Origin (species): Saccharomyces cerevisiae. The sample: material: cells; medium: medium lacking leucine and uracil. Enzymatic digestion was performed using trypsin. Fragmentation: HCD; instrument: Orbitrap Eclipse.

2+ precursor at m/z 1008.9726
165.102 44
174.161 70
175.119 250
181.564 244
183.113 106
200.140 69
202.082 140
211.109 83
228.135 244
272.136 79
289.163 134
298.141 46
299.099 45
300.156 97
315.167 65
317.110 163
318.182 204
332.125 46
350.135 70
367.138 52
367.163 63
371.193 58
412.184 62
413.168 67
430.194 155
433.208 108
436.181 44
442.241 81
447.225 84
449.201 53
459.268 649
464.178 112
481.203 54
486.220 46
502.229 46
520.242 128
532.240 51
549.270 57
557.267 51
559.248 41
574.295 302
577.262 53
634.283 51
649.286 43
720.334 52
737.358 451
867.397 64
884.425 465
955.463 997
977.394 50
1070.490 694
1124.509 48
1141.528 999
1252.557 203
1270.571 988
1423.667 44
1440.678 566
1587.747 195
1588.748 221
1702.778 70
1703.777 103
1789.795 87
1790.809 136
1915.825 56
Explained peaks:
* 175.12 = y1 +R
* 289.16 = y2 +N
* 459.27 = y3 +K(ac)
* 574.30 = y4 +D
* 737.36 = y5 +Y
* 884.43 = y6 +F
* 955.46 = y7 +A
* 1070.49 = y8 +D
* 1141.53 = y9 +A
* 1270.57 = y10 +E
* 1440.68 = y11 +K(ac)
* 1587.75 = y12 +F
* 1702.78 = y13 +D
* 1789.80 = y14 +S
* 228.14 = b2 +LN
* 315.17 = b3 +S
* 430.19 = b4 +D
* 577.26 = b5 +F
* 272.14 = y2-NH3
* 442.24 = y3-NH3
* 557.27 = y4-NH3
* 720.33 = y5-NH3
* 867.40 = y6-NH3
* 1124.51 = y9-NH3
* 1252.56 = y10-H2O
* 211.11 = b2-NH3
* 298.14 = b3-NH3
* 412.18 = b4-H2O
* 413.17 = b4-NH3
* 559.25 = b5-H2O
* 200.14 = a2
* 549.27 = a5
* 202.08 = int. NS
* 299.10 = int. NSD-H2O
* 300.16 = int. K(ac)E
* 317.11 = int. NSD
* 318.18 = int. FK(ac)
* 332.13 = int. SDF-H2O
* 350.14 = int. SDF
* 371.19 = int. K(ac)EA
* 433.21 = int. DFK(ac)
* 447.23 = int. FK(ac)E
* 449.20 = int. YDK(ac)
* 464.18 = int. NSDF
* 486.22 = int. K(ac)EAD
* 520.24 = int. SDFK(ac)
* 1588.75 = y12 M+1
* 1703.78 = y13 M+1
* 1790.81 = y14 M+1
Ranked matches:
* LNSDFK(ac)EADAFYDK(ac)NR, probability 90%
Formula: C89H129N23O31; Calculated mass: 2015.9225 Da; Precursor error: +4.0 ppm; Intensity explained: 91%; Bonds covered: 14 of 15; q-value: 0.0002; Organism: Saccharomyces cerevisiae; Residues the ladder does not order: L1-N2